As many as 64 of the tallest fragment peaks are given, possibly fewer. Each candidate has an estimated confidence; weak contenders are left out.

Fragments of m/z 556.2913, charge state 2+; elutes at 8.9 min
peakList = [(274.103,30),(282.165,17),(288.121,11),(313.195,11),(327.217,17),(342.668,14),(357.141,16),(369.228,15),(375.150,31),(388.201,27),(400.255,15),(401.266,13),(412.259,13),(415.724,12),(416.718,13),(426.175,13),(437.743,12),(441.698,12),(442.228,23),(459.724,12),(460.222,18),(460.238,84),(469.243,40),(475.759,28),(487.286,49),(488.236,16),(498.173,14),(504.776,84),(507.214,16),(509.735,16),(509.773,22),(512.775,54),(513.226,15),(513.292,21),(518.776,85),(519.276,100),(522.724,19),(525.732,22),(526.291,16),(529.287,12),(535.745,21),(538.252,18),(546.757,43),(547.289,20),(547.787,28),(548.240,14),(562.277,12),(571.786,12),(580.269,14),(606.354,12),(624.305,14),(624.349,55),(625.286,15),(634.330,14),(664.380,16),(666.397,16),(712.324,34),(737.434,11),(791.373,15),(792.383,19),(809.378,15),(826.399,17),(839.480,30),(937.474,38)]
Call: SGETLHSPKVG - very high
Modified residues: none | Mass error: +1.0 ppm | Share of listed intensity explained: 53% | Source protein: Alpha-2-HS-glycoprotein (Ahsg, P29699) | Species: Mus musculus | Precursor neutral mass: 1110.568 Da | Order taken from the database: G2-E3
Peak labels: 400.255: y4, 487.286: y5, 624.349: y6, 737.434: y7, 512.775: y10(2+), 274.103: b3, 375.150: b4, 488.236: b5, 625.286: b6, 712.324: b7, 809.378: b8, 937.474: b9, 469.243: b9(2+), 518.776: b10(2+), 475.759: y9-NH3(2+), 357.141: b4-H2O, 791.373: b8-H2O, 460.238: b9-H2O(2+), 509.773: b10-H2O(2+), 547.289: prec-H2O(2+), 547.787: prec-NH3(2+), 288.121: internal GET, 412.259: internal SPKV, 519.276: b10(2+) isotope

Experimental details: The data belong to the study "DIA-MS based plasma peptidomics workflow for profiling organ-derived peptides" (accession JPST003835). Biological source: Mus musculus. Sample details: material: plasma; extract: endogenous peptide extract. Protease digestion: not performed. Data acquired on timsTOF HT.